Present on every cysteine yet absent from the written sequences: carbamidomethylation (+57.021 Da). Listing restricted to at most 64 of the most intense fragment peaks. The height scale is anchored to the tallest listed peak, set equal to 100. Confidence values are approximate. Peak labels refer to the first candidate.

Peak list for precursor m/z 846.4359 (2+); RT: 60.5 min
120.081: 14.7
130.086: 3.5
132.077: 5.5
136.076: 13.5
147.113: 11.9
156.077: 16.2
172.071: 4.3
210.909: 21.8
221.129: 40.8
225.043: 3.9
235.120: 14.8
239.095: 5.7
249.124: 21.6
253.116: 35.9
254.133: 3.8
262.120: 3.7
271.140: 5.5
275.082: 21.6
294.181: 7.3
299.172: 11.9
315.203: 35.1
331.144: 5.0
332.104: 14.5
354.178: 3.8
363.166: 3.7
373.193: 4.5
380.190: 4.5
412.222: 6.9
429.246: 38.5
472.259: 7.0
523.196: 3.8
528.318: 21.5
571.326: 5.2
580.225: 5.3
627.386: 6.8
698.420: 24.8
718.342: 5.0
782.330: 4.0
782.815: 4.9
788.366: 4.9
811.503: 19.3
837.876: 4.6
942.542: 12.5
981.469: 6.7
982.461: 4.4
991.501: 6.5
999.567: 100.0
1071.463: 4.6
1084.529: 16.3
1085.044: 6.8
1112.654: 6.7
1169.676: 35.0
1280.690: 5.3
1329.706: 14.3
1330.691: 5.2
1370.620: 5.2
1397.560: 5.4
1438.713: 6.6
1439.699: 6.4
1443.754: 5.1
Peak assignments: 147.113 y1+ +K | 315.203 y3+ +PA | 429.246 y4+ +N | 528.318 y5+ +V | 627.386 y6+ +V | 698.420 y7+ +A | 811.503 y8+ +I | 942.542 y9+ +M | 999.567 y10+ +G | 1112.654 y11+ +I | 1169.676 y12+ +G | 1329.706 y13+ +C | 1443.754 y14+ +N | 249.124 b2+ +TF | 363.166 b3+ +N | 523.196 b4+ +C | 580.225 b5+ +G | 130.086 y1-NH3+ | 412.222 y4-NH3+ | 221.129 a2+ | 262.120 internal FN | 275.082 internal NC | 331.144 internal CGI | 332.104 internal NCG | 373.193 internal GMIA | 120.081 imm. F
Ranked matches:
  TFNCGIGMIAVVNPAK, probability 0.99
Molecular formula: C74H122N20O21S2 | Theoretical neutral mass: 1690.8535 Da | Bond coverage: 13 of 15 | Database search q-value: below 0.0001 | Protein: Phosphoribosylformylglycinamidine cyclo-ligase (purM, Q57E30) | Residues: 307-322 | Organism: Brucella abortus | Observed mass: 1690.857 Da

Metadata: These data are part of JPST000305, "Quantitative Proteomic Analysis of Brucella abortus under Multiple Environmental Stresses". The sample was prepared from Brucella abortus. The proteins had been digested by trypsin. Note that the instrument was Q Exactive.